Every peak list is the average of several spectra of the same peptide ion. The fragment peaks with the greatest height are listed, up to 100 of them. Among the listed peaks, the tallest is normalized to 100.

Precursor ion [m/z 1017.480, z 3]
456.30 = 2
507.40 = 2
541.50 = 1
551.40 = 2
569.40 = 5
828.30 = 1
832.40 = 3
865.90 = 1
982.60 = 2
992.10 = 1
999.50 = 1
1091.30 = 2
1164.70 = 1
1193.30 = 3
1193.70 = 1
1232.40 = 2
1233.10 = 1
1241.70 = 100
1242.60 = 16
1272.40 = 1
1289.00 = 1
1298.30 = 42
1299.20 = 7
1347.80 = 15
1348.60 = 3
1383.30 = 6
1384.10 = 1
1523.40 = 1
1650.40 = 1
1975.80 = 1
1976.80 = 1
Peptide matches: {"VGEAVLPGFVVSEAGDFEYHDPIDGSESK": "fairly confident"}
Bond coverage: 7 of 28 | Order not shown by the fragments: V1-E3, G8-D21, P22-D24, G25-K29
Identified fragments: y(5) at 507.40; y(8) at 832.40; y(22)++ at 1193.30; y(23)++ at 1241.70; y(24)++ at 1298.30; y(25)++ at 1347.80; y(26)++ at 1383.30; b(5) at 456.30; b(6) at 569.40

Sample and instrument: This sample is of Schizosaccharomyces pombe origin. For these spectra the fragmentation method was CID. Fragments were measured at unit resolution, so match them within 0.5 m/z.